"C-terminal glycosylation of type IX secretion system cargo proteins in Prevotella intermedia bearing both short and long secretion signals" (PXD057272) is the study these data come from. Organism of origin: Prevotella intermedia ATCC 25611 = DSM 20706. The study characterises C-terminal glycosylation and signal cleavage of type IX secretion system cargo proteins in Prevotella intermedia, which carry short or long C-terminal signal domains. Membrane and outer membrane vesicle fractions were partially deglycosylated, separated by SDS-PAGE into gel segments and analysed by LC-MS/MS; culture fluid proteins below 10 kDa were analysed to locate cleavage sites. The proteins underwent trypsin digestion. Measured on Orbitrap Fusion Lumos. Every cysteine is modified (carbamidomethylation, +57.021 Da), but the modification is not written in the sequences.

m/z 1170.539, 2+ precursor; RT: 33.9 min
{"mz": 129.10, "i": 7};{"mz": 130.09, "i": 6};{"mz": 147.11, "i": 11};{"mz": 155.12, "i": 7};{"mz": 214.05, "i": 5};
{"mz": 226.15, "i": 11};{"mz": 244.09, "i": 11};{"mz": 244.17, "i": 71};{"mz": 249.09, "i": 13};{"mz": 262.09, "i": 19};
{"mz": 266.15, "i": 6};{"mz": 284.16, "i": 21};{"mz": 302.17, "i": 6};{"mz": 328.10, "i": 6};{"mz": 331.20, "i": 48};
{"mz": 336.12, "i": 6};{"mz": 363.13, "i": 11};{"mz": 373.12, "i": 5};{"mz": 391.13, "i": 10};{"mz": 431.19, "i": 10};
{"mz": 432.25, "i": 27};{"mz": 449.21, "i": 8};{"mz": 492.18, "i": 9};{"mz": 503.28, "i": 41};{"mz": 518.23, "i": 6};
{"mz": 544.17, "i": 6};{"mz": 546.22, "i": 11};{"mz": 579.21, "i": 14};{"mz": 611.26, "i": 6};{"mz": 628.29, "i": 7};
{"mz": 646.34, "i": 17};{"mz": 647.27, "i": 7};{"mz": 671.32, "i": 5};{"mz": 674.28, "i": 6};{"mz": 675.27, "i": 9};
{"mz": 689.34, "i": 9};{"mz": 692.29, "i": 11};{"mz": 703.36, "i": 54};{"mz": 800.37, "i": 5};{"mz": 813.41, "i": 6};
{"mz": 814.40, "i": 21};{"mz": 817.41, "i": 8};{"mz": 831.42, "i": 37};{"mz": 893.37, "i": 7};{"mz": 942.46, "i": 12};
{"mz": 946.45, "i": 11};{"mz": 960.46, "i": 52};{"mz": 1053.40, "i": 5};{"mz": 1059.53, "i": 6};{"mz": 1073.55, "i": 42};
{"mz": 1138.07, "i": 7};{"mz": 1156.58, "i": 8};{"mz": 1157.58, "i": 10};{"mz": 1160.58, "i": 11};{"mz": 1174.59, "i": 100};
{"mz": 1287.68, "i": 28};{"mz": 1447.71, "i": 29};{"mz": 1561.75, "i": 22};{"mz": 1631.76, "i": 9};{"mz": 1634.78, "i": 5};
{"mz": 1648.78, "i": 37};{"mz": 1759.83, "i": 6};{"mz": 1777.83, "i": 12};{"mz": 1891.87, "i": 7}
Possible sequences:
- LSTM(+15.99)NESNCITLEQGE(+14.02)ATSPK - 0.90
Chemical formula: C94H158N26O39S2
Calculated monoisotopic mass: 2339.0621 Da
Explained intensity: 89%
Backbone bonds with an ion: 18 of 20
Observed mass: 2339.063 Da
Residues whose order the peaks leave open: L1-T3
Matched peaks:
- y1-18, 129.10
- y1-17, 130.09
- y1, 147.11
- y2-18, 226.15
- internal-NE, 244.09
- y2, 244.17
- internal-TM(+15.99), 249.09
- internal-M(+15.99)N, 262.09
- b3-18, 284.16
- b3, 302.17
- y3, 331.20
- internal-STM(+15.99), 336.12
- internal-TM(+15.99)N, 363.13
- internal-M(+15.99)NE-18, 373.12
- internal-M(+15.99)NE, 391.13
- b4-18, 431.19
- y4, 432.25
- b4, 449.21
- internal-TM(+15.99)NE, 492.18
- y5, 503.28
- b5-17, 546.22
- b6-64, 628.29
- y6, 646.34
- b6-18, 674.28
- b6-17, 675.27
- b6, 692.29
- y7, 703.36
- y8-18, 813.41
- y8-17, 814.40
- y8, 831.42
- b8, 893.37
- y9-18, 942.46
- y17(2+), 946.45
- y9, 960.46
- b9, 1053.40
- y10, 1073.55
- y11-18, 1156.58
- y11-17, 1157.58
- y11, 1174.59
- y12, 1287.68
- y13, 1447.71
- y14, 1561.75
- y15-17, 1631.76
- y15, 1648.78
- y16-18, 1759.83
- y16, 1777.83
- y17, 1891.87